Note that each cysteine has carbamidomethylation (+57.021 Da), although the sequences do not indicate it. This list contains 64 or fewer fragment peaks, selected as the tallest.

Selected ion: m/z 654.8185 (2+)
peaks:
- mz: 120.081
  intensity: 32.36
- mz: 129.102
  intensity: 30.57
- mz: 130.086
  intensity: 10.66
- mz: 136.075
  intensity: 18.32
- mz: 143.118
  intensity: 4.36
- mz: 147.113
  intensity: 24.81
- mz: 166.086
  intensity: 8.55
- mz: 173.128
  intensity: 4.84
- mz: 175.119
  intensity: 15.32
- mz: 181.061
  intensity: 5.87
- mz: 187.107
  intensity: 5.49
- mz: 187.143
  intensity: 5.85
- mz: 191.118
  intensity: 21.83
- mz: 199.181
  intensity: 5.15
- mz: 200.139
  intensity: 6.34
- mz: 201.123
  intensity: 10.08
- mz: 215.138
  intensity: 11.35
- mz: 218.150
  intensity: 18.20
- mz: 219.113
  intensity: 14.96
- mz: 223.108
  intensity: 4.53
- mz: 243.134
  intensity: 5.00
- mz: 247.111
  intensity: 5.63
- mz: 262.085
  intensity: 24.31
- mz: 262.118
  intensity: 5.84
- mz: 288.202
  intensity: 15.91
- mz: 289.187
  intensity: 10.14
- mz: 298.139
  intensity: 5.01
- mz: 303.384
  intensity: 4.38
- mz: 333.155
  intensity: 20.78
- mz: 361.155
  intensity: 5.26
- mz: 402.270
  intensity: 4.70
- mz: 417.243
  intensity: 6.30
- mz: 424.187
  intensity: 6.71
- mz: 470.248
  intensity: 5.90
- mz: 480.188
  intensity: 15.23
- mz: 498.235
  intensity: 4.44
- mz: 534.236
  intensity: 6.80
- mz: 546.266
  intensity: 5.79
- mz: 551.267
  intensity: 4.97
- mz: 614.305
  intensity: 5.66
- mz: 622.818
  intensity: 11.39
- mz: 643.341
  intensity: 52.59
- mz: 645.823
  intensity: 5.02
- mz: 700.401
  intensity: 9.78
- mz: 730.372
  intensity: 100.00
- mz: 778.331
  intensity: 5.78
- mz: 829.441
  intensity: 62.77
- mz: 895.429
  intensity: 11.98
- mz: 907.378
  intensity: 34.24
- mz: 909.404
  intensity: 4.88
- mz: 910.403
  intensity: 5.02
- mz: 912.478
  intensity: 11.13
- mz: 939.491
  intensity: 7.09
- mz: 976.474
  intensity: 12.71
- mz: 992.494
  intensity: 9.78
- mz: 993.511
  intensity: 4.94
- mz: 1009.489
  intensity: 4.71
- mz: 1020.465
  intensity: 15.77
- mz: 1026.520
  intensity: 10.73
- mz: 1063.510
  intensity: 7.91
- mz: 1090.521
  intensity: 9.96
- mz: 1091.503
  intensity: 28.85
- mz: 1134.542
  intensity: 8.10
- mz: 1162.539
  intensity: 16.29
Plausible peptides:
1. AFNM(+15.99)VSPEELR (0.99)
Molecular formula: C56H89N15O19S
Precursor error: +3.4 ppm
Explained intensity: 54%
Bonds covered: 8 of 10
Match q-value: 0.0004
Annotation: Imm-F 120.081; y1+ 175.119; internal VS 187.107; a2+ 191.118; internal EL-CO 215.138; b2+ 219.113; internal EL 243.134; internal M(+15.99)V 247.111; internal NM(+15.99) 262.085; internal FN 262.118; y2+ 288.202; b3+ 333.155; internal NM(+15.99)V 361.155; y3+ 417.243; b4+ 480.188; precursor-CH4SO++ 622.818; y5+ 643.341; y6+ 730.372; y7+ 829.441; y8-CH4SO+ 912.478; y8+ 976.474; y9-CH4SO+ 1026.520; y9+ 1090.521

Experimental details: The proteins had been digested by trypsin. The fragmentation method was HCD.